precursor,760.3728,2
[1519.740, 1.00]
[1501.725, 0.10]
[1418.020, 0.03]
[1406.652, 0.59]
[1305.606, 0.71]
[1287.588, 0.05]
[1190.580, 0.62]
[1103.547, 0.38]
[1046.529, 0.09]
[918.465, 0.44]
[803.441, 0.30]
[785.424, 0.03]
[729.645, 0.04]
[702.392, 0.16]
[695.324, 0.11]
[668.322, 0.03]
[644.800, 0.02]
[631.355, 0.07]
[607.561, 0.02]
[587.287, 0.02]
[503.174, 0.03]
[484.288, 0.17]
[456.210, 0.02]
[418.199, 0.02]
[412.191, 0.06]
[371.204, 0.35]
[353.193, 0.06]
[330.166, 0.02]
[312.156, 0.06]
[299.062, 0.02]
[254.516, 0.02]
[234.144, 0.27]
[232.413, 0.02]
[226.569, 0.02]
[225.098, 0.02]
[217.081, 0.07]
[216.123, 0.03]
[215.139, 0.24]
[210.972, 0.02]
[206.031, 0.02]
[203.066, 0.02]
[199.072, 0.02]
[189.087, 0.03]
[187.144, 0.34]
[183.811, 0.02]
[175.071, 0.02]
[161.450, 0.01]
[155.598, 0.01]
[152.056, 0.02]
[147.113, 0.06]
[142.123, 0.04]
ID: ITDSGQDTAFLHSK 0.99
Mods: none
Monoisotopic mass: 1518.7314 Da
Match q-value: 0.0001
From protein: Zinc finger CCCH-type antiviral protein 1 (Zc3hav1, Q3UPF5)
Taxon: Mus musculus
Measured neutral mass: 1518.731 Da
Residues the ladder does not order: none
Peak annotations:
prec 1519.740
y12 1305.606
y11 1190.580
y13 1406.652
y8 918.465
y10 1103.547
y3 371.204
a2 187.144
y7 803.441
y2 234.144
b2 215.139
y4 484.288
y6 702.392
y13-NH3++ 695.324
y9 1046.529
int(TD) 217.081
y5 631.355
y3-H2O 353.193
y1 147.113
b3-H2O 312.156
y12-H2O 1287.588
int(TD-CO) 189.087
y7-H2O 785.424
int(DS) 203.066
b3 330.166
b5-H2O 456.210
int(HS) 225.098
int(TD-H2O) 199.072
int(DS-CO) 175.071

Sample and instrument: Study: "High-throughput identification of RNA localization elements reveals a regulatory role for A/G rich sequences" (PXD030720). Species of origin: Mus musculus. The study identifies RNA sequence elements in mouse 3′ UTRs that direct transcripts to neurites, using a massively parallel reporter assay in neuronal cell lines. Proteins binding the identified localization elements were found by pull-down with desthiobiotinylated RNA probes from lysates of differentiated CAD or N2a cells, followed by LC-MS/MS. The sample: material: RNA pull-down eluate from differentiated neuronal cell lysate; extract: desthiobiotinylated RNA affinity purification. Digestion was done with trypsin. Spectra were acquired on Q Exactive HF. Processing: isotope clusters collapsed and converted to charge 1; other peaks left as measured.